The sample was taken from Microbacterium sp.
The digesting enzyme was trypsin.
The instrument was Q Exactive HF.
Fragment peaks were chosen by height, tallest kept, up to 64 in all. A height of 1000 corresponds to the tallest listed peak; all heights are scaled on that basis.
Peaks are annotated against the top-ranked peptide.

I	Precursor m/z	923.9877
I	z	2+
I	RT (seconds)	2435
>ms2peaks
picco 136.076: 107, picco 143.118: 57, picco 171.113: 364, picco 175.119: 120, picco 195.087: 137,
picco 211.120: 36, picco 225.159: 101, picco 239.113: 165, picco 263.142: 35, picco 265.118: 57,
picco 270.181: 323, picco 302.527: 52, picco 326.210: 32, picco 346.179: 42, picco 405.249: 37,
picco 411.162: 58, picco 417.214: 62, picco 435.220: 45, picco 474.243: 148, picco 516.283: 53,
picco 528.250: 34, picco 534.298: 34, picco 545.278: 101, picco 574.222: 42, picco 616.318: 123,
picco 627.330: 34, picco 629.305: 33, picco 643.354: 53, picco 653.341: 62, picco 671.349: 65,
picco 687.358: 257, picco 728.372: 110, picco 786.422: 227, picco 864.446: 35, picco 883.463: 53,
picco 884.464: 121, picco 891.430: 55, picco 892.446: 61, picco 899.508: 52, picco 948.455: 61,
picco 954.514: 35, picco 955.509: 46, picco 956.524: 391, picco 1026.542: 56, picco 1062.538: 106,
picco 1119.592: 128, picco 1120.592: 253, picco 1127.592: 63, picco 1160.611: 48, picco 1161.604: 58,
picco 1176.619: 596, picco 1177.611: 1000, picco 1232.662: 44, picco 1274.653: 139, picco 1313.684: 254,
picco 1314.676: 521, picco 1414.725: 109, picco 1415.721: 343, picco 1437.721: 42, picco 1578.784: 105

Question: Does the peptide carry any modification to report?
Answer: No, none to report.

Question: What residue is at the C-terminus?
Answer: R (arginine).

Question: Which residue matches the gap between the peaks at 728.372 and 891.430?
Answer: Observed difference: 163.058. Matching residue: tyrosine (Y). Residue mass: 163.063.

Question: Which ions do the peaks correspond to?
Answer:
m/z 1176.619: y12
m/z 956.524: y10
m/z 171.113: b2
m/z 270.181: b3
m/z 687.358: y7
m/z 1313.684: y13
m/z 786.422: y8
m/z 239.113: internal TH
m/z 474.243: y4
m/z 195.087: internal HG
m/z 1119.592: y11
m/z 616.318: y6
m/z 175.119: y1
m/z 728.372: b7
m/z 1414.725: y14
m/z 136.076: immonium Y
m/z 545.278: y5
m/z 671.349: b6
m/z 653.341: b6-H2O
m/z 417.214: y3
m/z 948.455: b9
m/z 143.118: a2
m/z 265.118: internal YT
m/z 891.430: b8
m/z 643.354: a6
m/z 516.283: b5-H2O
m/z 899.508: y9
m/z 1160.611: b11
m/z 211.120: internal TH-CO
m/z 534.298: b5
m/z 528.250: y5-NH3

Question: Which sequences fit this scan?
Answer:
* VAVYTHGYGLVAAAGNQR | 0.90

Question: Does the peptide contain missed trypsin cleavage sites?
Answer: No site was missed.

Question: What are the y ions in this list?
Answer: y1, y3, y4, y5, y6, y7, y8, y9, y10, y11, y12, y13 and y14.

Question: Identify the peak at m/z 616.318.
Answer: The identity of the m/z 616.318 peak is y6: the last 6 residues (AAGNQR), charge 1+.